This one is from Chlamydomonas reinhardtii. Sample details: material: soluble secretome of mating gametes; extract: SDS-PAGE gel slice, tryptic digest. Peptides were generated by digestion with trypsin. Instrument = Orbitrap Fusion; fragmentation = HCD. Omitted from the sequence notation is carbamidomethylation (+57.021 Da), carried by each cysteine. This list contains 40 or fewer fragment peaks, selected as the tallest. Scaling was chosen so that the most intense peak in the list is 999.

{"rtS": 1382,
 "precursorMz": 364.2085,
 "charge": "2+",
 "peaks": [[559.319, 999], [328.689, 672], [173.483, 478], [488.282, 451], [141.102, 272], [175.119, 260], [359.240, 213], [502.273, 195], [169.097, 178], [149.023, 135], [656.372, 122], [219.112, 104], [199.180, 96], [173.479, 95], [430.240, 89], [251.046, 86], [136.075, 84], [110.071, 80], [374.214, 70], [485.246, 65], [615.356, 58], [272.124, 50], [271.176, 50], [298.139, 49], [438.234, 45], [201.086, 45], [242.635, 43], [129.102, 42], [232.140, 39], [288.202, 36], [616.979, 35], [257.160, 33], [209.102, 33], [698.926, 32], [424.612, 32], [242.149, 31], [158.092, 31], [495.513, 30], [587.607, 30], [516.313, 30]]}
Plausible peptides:
* APAEALR: near certain, 98%
Modified residues: none
Monoisotopic mass: 726.4024 Da
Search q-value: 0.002
Precursor neutral mass: 726.402 Da
Peak identities: y5 559.32; y6^2 328.69; y4 488.28; a2 141.10; y1 175.12; y3 359.24; b2 169.10; y6 656.37; int AEA 272.12; y2-NH3 271.18; int PAE 298.14; int AE 201.09; y2 288.20; y1-NH3 158.09